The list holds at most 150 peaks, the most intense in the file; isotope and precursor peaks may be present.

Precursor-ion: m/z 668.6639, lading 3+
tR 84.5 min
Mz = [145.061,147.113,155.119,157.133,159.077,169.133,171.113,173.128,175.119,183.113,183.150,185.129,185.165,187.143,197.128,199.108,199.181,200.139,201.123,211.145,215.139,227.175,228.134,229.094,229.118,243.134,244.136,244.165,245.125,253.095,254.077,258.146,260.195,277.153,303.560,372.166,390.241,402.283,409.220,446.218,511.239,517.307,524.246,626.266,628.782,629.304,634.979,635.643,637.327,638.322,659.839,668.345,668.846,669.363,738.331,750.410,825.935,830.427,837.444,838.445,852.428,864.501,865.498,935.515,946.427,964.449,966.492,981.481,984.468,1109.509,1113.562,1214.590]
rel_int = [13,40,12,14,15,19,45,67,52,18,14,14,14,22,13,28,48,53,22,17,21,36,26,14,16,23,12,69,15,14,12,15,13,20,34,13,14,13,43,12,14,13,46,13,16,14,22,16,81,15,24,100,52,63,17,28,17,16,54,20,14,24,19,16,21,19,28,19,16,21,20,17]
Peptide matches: {"TPM(+15.99)TSQKTFESLLDFSR": 0.99}
Modified residues: oxidation on M3
Molecular formula: C87H138N22O30S
Calculated monoisotopic mass: 2002.9670 Da
Precursor mass error: +1.4 ppm
Backbone bonds with an ion: 11 of 16
Precursor neutral mass: 2002.970 Da
Residues the ladder does not order: M3-K7, F15-S16
What each peak is: 175.119 -> y1; 409.220 -> y3; 524.246 -> y4; 637.327 -> y5; 750.410 -> y6; 837.444 -> y7; 966.492 -> y8; 1113.562 -> y9; 1214.590 -> y10; 634.979 -> y16+++; 199.108 -> b2; 446.218 -> b8++; 245.125 -> y2-NH3; 511.239 -> b9-NH3++; 171.113 -> a2; 838.445 -> y7 iso1

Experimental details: The sample was taken from Bos taurus. Sample details: strain: German Holstein; material: kidney cortex and medulla; medium: total mixed ration, 15% crude protein. Protease for the digest: trypsin. The instrument was Q Exactive HF.